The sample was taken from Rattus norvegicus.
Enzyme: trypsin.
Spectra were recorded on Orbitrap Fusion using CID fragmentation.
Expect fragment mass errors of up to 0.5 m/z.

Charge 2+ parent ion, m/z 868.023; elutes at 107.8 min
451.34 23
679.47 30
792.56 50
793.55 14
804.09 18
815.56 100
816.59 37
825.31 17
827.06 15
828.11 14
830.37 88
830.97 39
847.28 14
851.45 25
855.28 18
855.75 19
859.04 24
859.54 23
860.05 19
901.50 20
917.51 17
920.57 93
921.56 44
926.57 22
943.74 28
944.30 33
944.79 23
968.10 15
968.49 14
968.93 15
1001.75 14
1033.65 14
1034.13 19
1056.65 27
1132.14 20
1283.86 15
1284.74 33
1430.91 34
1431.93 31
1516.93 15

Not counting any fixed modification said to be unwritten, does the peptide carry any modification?
Yes, report an iTRAQ 8-plex tag on the N-terminus and an iTRAQ 8-plex tag on K10.

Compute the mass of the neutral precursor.
M = (m/z − 1.00728) × 2 = 1734.031 Da.

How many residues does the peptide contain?
It contains 10 residues.

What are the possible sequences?
1. (itraq8)-FNIIQPGPIK(itraq8) - 98%

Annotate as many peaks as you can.
451.34 y1 | 815.56 y5 | 943.74 y6 | 1283.86 y9 | 679.47 b3 | 792.56 b4 | 920.57 b5 | 1284.74 b9 | 926.57 y6-NH3 | 1056.65 y7 or b7-H2O | 859.04 precursor-H2O^2+ | 793.55 b4 M+1 | 816.59 y5 M+1 | 921.56 b5 M+1